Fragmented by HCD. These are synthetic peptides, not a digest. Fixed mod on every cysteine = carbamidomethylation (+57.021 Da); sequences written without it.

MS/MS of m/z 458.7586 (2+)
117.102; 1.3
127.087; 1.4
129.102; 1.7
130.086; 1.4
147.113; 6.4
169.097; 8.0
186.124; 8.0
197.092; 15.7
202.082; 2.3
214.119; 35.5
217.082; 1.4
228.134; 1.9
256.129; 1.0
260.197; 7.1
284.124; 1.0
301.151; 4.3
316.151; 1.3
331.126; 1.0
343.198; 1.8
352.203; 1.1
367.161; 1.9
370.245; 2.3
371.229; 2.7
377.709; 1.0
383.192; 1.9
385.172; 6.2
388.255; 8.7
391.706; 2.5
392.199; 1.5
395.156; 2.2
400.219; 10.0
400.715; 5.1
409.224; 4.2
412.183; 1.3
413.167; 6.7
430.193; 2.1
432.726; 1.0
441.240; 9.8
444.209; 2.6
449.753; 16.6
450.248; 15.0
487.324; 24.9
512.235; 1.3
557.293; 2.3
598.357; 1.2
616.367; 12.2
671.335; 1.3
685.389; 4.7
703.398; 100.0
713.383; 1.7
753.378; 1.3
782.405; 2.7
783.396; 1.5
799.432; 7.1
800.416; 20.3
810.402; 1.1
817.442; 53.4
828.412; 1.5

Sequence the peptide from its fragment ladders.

The precursor at m/z 458.7586 with charge 2+ has a neutral mass of 915.503 Da.

y-ion ladder, read starting at the C-terminus, from H2O plus a proton (19.018):
y1 147.113: +128.095 = K
y2 260.197: +113.084 = L/I
y3 388.255: +128.058 = Q
y4 487.324: +99.069 = V
y5 616.367: +129.043 = E
y6 703.398: +87.031 = S
y7 817.442: +114.044 = N
Gap between the last y ion and the whole peptide (MH+): 99.07 = V

b-ion ladder, read starting at the N-terminus, from a single proton (1.007):
b2 214.119: +213.112 = maybe G + R, or N + V; order not shown
b3 301.151: +87.032 = S
b4 430.193: +129.042 = E

Matched peptide: VNSEVQLK. Calculated mass: 915.503 Da. Note that the steps do not separate L from I.

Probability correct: 0.99
Peak labels: 147.11 -> y1, 260.20 -> y2, 388.26 -> y3, 487.32 -> y4, 616.37 -> y5, 703.40 -> y6, 352.20 -> y6++, 817.44 -> y7, 409.22 -> y7++, 214.12 -> b2, 301.15 -> b3, 430.19 -> b4, 129.10 -> y1-H2O, 130.09 -> y1-NH3, 370.25 -> y3-H2O, 371.23 -> y3-NH3, 598.36 -> y5-H2O, 685.39 -> y6-H2O, 343.20 -> y6-H2O++, 799.43 -> y7-H2O, 800.42 -> y7-NH3, 400.22 -> y7-H2O++, 400.72 -> y7-NH3++, 197.09 -> b2-NH3, 284.12 -> b3-NH3, 412.18 -> b4-H2O, 413.17 -> b4-NH3, 512.24 -> b5-NH3, 753.38 -> b7-NH3, 186.12 -> a2, 449.75 -> precursor-H2O++, 450.25 -> precursor-NH3++, 202.08 -> NS internal, 217.08 -> SE internal, 228.13 -> VQ internal, 316.15 -> SEV internal, 331.13 -> NSE internal, 444.21 -> SEVQ internal